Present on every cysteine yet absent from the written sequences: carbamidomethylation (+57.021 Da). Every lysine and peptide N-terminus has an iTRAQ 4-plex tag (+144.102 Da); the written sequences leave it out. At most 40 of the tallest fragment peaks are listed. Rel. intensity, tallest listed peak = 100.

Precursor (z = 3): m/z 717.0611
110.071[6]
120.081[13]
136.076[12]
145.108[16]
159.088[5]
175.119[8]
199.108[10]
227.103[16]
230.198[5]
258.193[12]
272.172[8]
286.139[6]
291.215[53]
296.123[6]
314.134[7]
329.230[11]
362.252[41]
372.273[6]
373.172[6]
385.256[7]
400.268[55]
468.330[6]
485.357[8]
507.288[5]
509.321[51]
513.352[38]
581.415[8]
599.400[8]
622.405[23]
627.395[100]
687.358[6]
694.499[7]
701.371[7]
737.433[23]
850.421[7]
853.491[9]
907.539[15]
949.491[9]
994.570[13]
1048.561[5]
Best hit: LAALNPESNTSGLDIFAK
Assignment confidence: firm
Alternatives: none close
Theoretical neutral mass: 2148.1670 Da; Share of listed intensity explained: 84%; Species: Mus musculus; Order not shown by the fragments: P6-E7, S8-T10, G12-L13
Fragment assignments:
| m/z | ion |
|---|---|
| 120.08 | imm(F) |
| 145.11 | tag ion |
| 199.11 | internal-PE-CO |
| 227.10 | internal-PE |
| 230.20 | a1+ |
| 258.19 | b1+ |
| 286.14 | internal-GLD |
| 291.22 | y1+ |
| 296.12 | internal-PES-H2O |
| 314.13 | internal-PES |
| 329.23 | b2+ |
| 362.25 | y2+ |
| 372.27 | a3+ |
| 373.17 | internal-SGLD |
| 400.27 | b3+ |
| 485.36 | a4+ |
| 509.32 | y3+ |
| 513.35 | b4+ |
| 599.40 | a5+ |
| 622.41 | y4+ |
| 627.40 | b5+ |
| 737.43 | y5+ |
| 853.49 | b7+ |
| 907.54 | y7+ |
| 994.57 | y8+ |

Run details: Sample source (organism): Mus musculus. Sample details: material: sperm; itraq mix: Cmtm4 knockout and wild type. Protein cleavage by trypsin. Source instrument: Q Exactive.